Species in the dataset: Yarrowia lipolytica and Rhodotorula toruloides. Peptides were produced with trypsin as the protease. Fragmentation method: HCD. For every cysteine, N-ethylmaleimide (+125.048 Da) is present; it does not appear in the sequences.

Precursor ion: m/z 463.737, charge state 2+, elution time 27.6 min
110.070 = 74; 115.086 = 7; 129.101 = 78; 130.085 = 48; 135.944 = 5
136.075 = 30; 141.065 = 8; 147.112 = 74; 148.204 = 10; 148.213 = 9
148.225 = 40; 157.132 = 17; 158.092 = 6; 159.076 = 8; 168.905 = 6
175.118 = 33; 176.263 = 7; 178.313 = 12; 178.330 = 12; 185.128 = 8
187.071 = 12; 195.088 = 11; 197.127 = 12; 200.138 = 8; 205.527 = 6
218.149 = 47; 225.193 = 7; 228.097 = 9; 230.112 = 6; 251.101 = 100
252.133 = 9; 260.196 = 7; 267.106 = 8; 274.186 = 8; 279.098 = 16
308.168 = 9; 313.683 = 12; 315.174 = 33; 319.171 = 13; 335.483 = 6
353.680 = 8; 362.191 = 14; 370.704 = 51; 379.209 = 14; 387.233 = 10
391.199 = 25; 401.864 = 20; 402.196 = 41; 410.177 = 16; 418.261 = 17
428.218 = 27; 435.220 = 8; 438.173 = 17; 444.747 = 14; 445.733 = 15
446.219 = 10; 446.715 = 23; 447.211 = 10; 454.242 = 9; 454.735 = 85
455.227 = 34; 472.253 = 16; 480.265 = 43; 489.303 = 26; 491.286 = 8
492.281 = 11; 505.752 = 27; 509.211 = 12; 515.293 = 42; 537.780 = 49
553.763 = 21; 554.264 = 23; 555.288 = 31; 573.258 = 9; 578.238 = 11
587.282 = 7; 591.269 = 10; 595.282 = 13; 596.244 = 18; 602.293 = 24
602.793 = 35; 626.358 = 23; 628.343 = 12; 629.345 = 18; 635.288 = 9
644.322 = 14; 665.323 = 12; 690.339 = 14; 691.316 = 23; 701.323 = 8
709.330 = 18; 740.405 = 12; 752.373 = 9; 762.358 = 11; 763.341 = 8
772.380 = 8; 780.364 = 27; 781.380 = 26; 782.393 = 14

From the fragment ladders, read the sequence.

The 2+ precursor ion, m/z 463.737, has neutral mass 925.459 Da.

y-ion series, C-terminus onward, starting at 19.018 (water plus a proton):
y1 147.112: +128.094 = K
y2 218.149: +71.037 = A
y4 418.261: +200.112 = possibly L/I + S, or T + V (order not shown)
y5 489.303: +71.042 = A
y6 626.358: +137.055 = H
y7 740.405: +114.047 = N
Taking the last y ion from MH+ leaves 186.06 = possibly W, or A + D, or E + G (order not shown)

b ladder, read from the N-terminal end, beginning with a proton (1.007):
b? 187.071: +186.064 = possibly W, or A + D, or E + G (order not shown)
b? 438.173: +251.102 = possibly H + N (order not shown)
b? 509.211: +71.038 = A
b? 596.244: +87.033 = S
b? 709.330: +113.086 = L/I
b? 780.364: +71.034 = A
From: last b ion; to: whole peptide (MH+ - H2O); difference: 128.09 = K

These steps get as far as <gap 186.064>NHASLAK, leaving the gaps open. Any L could be I.

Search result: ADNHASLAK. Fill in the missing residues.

The gap of 186.064 is AD, calculated 186.064.
The whole peptide comes to 925.462 Da, against 925.459 measured.

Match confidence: very strong, 99%
Fragment ions: 110.070 imm(H), 129.101 y1-H2O, 130.085 y1-NH3, 147.112 y1, 159.076 a2, 187.071 b2, 200.138 y2-H2O, 218.149 y2, 313.683 y6²⁺, 362.191 y7-NH3²⁺, 370.704 y7²⁺, 410.177 a4, 418.261 y4, 428.218 y8²⁺, 438.173 b4, 454.735 precursor-H2O²⁺, 455.227 precursor-NH3²⁺, 489.303 y5, 509.211 b5, 578.238 b6-H2O, 596.244 b6, 626.358 y6, 691.316 b7-H2O, 709.330 b7, 740.405 y7, 762.358 b8-H2O, 763.341 b8-NH3, 780.364 b8